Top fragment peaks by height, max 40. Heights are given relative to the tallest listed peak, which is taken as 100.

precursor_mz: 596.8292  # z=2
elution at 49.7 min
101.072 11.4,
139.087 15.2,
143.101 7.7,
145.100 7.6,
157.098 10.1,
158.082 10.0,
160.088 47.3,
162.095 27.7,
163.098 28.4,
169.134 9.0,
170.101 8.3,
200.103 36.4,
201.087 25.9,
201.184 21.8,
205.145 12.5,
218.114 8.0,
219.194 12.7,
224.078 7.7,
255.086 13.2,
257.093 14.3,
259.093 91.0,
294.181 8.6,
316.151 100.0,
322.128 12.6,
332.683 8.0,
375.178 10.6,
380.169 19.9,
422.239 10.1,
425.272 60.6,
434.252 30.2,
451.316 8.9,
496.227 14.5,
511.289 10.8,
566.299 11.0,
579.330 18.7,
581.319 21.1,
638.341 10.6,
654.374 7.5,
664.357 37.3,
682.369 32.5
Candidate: (+304.21)-EFTPPVQA - probable
Modified residues: an iTRAQ 8-plex tag on the N-terminus
Elemental formula: C48[13C]7H85N12[15N]O16
Precursor error: -0.3 ppm
Matched intensity: 28%
Bonds covered: 4 of 7
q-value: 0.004
From protein: Hemoglobin subunit beta (HBB, P68871)
Residues: 122-129
Peptide ends: one end was not made by the enzyme
Peak assignments:
101.072 11.4 imm. Q,
139.087 15.2 unknown,
143.101 7.7 unknown,
145.100 7.6 unknown,
157.098 10.1 unknown,
158.082 10.0 unknown,
160.088 47.3 unknown,
162.095 27.7 unknown,
163.098 28.4 unknown,
169.134 9.0 unknown,
170.101 8.3 unknown,
200.103 36.4 y2-H2O,
201.087 25.9 y2-NH3,
201.184 21.8 unknown,
205.145 12.5 unknown,
218.114 8.0 y2,
219.194 12.7 unknown,
224.078 7.7 unknown,
255.086 13.2 unknown,
257.093 14.3 unknown,
259.093 91.0 unknown,
294.181 8.6 int(PPV),
316.151 100.0 unknown,
322.128 12.6 unknown,
332.683 8.0 unknown,
375.178 10.6 unknown,
380.169 19.9 unknown,
422.239 10.1 int(PPVQ),
425.272 60.6 unknown,
434.252 30.2 b1,
451.316 8.9 unknown,
496.227 14.5 unknown,
511.289 10.8 y5,
566.299 11.0 unknown,
579.330 18.7 unknown,
581.319 21.1 b2,
638.341 10.6 unknown,
654.374 7.5 a3,
664.357 37.3 b3-H2O,
682.369 32.5 b3

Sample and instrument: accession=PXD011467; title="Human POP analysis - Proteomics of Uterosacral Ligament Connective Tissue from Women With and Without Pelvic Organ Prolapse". This one is from Homo sapiens. Conditions of this sample: material: uterosacral ligament connective tissue. The enzyme used for digestion was trypsin. Recorded on Q Exactive.